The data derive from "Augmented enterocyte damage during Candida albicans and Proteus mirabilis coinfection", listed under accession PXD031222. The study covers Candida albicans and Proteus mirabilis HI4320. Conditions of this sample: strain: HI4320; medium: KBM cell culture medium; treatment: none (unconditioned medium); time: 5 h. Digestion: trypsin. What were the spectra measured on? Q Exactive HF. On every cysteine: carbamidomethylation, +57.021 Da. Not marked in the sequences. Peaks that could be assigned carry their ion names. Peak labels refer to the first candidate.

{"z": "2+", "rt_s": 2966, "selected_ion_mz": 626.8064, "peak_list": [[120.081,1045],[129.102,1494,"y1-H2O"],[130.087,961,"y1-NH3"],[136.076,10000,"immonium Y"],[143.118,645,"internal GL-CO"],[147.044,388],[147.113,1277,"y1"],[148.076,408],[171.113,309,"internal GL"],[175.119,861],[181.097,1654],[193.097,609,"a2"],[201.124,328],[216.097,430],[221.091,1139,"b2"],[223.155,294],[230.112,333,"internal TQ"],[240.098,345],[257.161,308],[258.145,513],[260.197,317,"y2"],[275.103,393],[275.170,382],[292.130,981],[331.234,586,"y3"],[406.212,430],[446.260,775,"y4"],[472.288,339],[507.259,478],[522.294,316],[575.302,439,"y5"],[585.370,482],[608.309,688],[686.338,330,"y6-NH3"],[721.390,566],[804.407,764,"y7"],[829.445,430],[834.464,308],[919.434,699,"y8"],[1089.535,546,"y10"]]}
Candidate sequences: {"YGLDTQEDALK": "99%"}
Mods: none
Formula: C54H85N13O21
Monoisotopic mass: 1251.5983 Da
Precursor error: -0.0 ppm
Share of listed intensity explained: 63%
Bond coverage: 9 of 10
Protein: Oxidoreductase (PMI1302, B4EVZ3)
Protein positions: 250-260
Measured neutral mass: 1251.598 Da
Probable co-eluting peptide: YQQLLTTMQK [z=2] - y2 275.17, b2 292.13, y3 406.21, y4 507.26, y5 608.31, y6 721.39